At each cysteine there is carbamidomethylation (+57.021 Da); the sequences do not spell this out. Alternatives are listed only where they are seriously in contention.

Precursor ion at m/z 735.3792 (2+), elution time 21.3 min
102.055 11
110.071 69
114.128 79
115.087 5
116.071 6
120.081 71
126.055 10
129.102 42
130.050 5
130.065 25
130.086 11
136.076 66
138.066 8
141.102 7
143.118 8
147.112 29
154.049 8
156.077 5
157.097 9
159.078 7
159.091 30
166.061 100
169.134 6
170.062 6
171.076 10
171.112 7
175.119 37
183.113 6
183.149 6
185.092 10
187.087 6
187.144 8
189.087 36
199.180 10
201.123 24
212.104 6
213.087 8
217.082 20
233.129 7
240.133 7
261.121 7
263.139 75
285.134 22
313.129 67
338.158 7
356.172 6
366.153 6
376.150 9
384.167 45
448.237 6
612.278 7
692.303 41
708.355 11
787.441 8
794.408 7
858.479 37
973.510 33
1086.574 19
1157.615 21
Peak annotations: 110.071 = immonium H | 120.081 = immonium F | 138.066 = a1 | 143.118 = internal-VA-28 | 166.061 = b1 | 171.112 = internal-VA | 175.119 = y1 | 183.113 = internal-TV-18 | 201.123 = internal-TV | 285.134 = a2 | 313.129 = b2 | 356.172 = a3 | 366.153 = b3-18 | 384.167 = b3 | 612.278 = b5 | 787.441 = y8 | 858.479 = y9 | 973.510 = y10
Candidate: [+27.9949]-HFALDAAATVAAQR (prob. 75%)
Precursor neutral mass: 1468.744 Da

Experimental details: Biological source: Homo sapiens. The proteins underwent trypsin digestion. Instrument = Q Exactive; fragmentation = HCD.